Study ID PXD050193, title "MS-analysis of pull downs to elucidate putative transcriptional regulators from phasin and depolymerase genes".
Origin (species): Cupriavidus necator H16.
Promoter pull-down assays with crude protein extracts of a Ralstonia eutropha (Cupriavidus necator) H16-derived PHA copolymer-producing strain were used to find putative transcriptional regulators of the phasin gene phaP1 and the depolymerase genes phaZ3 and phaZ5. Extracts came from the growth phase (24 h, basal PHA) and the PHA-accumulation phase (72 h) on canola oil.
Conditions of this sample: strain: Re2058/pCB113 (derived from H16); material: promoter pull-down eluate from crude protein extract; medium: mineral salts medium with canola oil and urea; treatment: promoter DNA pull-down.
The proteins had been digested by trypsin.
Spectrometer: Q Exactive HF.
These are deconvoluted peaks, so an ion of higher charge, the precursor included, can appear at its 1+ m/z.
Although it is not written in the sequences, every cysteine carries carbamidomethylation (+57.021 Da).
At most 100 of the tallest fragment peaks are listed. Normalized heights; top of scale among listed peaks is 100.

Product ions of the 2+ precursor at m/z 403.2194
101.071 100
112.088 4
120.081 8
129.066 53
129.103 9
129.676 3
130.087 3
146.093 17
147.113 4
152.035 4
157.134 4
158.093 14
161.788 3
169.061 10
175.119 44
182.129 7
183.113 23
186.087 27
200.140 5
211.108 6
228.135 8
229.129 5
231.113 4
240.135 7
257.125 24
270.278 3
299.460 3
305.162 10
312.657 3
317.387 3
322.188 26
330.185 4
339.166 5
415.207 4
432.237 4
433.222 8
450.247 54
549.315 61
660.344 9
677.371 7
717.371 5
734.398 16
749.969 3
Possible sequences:
1) AGQVQFR: high
Mods: none | Mass error: +0.0 ppm | Backbone bonds with an ion: 6 of 6 | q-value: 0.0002 | Measured neutral mass: 804.424 Da | Residues the ladder does not order: none
Fragment assignments: y1 (175.12) | y2 (322.19) | y3 (450.25) | y4 (549.32) | y5 (677.37) | y6 (734.40) | b2 (129.07) | b3 (257.13) | y1-NH3 (158.09) | y2-NH3 (305.16) | y3-H2O (432.24) | y3-NH3 (433.22) | y5-NH3 (660.34) | y6-NH3 (717.37) | b4-NH3 (339.17) | a2 (101.07) | a3 (229.13) | internal-GQ (186.09) | internal-QV-CO (200.14) | internal-QV (228.14) | imm. R-NH3 (112.09) | imm. F (120.08)